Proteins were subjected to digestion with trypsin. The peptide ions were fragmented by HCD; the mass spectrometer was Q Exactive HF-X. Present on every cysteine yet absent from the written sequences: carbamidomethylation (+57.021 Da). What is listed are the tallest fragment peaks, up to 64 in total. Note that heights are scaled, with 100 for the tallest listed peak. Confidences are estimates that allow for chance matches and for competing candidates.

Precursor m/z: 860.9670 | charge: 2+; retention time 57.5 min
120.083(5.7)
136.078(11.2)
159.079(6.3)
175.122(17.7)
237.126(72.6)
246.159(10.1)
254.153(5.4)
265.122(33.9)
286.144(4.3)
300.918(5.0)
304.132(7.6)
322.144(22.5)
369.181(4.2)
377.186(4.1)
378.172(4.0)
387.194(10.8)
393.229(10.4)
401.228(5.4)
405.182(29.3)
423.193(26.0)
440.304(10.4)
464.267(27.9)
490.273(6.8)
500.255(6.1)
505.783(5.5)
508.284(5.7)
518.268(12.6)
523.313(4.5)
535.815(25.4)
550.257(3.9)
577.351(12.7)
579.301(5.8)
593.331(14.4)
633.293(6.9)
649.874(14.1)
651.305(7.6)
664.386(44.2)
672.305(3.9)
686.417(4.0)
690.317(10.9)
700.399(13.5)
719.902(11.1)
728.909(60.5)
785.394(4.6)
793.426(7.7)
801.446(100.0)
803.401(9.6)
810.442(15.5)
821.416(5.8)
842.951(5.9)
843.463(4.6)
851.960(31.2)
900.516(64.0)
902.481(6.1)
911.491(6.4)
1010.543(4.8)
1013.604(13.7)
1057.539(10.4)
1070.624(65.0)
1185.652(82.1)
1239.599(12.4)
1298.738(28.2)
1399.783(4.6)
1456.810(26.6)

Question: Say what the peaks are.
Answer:
mz,ion
175.12,y1
246.16,y2
393.23,y3
464.27,y4
577.35,y5
664.39,y6
801.45,y7
900.52,y8
1013.60,y9
1070.62,y10
535.82,y10^2
1185.65,y11
593.33,y11^2
1298.74,y12
649.87,y12^2
1399.78,y13
700.40,y13^2
1456.81,y14
728.91,y14^2
810.44,y15^2
265.12,b2
322.14,b3
423.19,b4
651.31,b6
821.42,b8
1057.54,b10
719.90,y14-H2O^2
304.13,b3-H2O
405.18,b4-H2O
518.27,b5-H2O
633.29,b6-H2O
690.32,b7-H2O
803.40,b8-H2O
902.48,b9-H2O
237.13,a2
851.96,precursor-H2O^2
159.08,GT internal
286.14,IDG internal
387.19,GTID internal
120.08,immonium F
136.08,immonium Y

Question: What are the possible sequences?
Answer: TYGTIDGLVHSIAFAR
Certainty: 99%

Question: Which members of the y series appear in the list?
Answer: y1, y2, y3, y4, y5, y6, y7, y8, y9, y10, y11, y12, y13, y14 and y15.